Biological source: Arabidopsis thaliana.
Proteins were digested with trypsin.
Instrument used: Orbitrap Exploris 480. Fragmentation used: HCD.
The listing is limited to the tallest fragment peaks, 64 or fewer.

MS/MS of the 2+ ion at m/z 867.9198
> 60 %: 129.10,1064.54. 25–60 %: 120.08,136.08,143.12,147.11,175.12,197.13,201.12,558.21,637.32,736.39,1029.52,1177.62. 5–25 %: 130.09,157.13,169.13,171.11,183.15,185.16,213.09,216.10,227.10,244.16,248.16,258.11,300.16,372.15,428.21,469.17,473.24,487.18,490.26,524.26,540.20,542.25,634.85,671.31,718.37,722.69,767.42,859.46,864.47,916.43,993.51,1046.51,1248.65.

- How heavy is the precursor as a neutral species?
  Result 1733.825 Da; calc: (m/z − 1.00728) × 2.

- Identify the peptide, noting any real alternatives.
  ADGN(deam)GAAIAEQVFQNTK
Certainty: 95%
Other possibilities: n/a

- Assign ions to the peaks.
  120.08 is F immonium; 129.10 is y1-H2O; 130.09 is y1-NH3; 147.11 is y1; 216.10 is a3; 248.16 is y2; 258.11 is int(EQ); 428.21 is int(AEQV); 469.17 is b6-H2O; 473.24 is y4-NH3; 487.18 is b6; 490.26 is y4; 524.26 is y9-NH3++; 540.20 is b7-H2O; 558.21 is b7; 637.32 is y5; 671.31 is b8; 736.39 is y6; 864.47 is y7; 993.51 is y8; 1064.54 is y9; 1177.62 is y10; 1248.65 is y11